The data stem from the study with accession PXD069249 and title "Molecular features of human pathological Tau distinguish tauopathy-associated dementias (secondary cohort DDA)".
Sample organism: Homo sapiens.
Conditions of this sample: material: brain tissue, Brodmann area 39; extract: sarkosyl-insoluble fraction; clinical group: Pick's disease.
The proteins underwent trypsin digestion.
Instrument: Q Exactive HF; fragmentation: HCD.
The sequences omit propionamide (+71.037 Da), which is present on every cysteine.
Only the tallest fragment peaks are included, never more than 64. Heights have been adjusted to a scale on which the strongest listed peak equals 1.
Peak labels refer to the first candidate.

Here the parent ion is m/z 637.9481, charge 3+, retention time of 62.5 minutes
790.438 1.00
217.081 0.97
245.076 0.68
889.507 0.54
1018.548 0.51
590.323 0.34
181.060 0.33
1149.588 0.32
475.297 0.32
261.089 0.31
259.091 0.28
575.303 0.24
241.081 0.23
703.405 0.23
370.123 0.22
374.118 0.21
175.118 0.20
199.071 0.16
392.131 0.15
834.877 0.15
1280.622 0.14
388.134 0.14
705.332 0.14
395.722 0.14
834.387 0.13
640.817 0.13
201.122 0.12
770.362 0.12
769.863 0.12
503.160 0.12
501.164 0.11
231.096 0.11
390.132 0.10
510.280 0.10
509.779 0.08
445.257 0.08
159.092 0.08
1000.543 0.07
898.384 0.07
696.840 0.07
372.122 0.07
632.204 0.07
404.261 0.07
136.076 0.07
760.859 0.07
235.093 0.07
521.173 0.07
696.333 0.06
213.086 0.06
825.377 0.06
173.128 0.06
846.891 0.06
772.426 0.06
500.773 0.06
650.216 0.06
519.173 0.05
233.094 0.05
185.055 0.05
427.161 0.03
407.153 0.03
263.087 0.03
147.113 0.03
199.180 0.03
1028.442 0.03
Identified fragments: 175.12 = y1; 404.26 = y3; 475.30 = y4; 590.32 = y5; 703.41 = y6; 790.44 = y7; 395.72 = y7 2+; 889.51 = y8; 445.26 = y8 2+; 1018.55 = y9; 509.78 = y9 2+; 1149.59 = y10; 575.30 = y10 2+; 1280.62 = y11; 640.82 = y11 2+; 705.33 = y12 2+; 769.86 = y13 2+; 834.39 = y14 2+; 245.08 = b2; 374.12 = b3; 503.16 = b4; 632.20 = b5; 772.43 = y7-H2O; 1000.54 = y9-H2O; 500.77 = y9-H2O 2+; 696.33 = y12-H2O 2+; 760.86 = y13-H2O 2+; 825.38 = y14-H2O 2+; 217.08 = a2; 173.13 = int. SL-CO; 201.12 = int. SL; 231.10 = int. EE-CO; 233.09 = int. EM-CO; 235.09 = int. MM-CO; 241.08 = int. EE-H2O; 259.09 = int. EE; 261.09 = int. EM; 263.09 = int. MM; 370.12 = int. EEE-H2O; 372.12 = int. EEM-H2O; 388.13 = int. EEE; 390.13 = int. EEM; 392.13 = int. EMM; 519.17 = int. EEEM; 521.17 = int. EEMM; 510.28 = y9 2+ isotope; 696.84 = y12-H2O 2+ isotope; 770.36 = y13 2+ isotope
Proposed peptides:
1. DEEEEMMEVSLDATKR - 99%
Modifications: none
Matched intensity: 88%
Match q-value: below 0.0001
Neutral mass: 1910.822 Da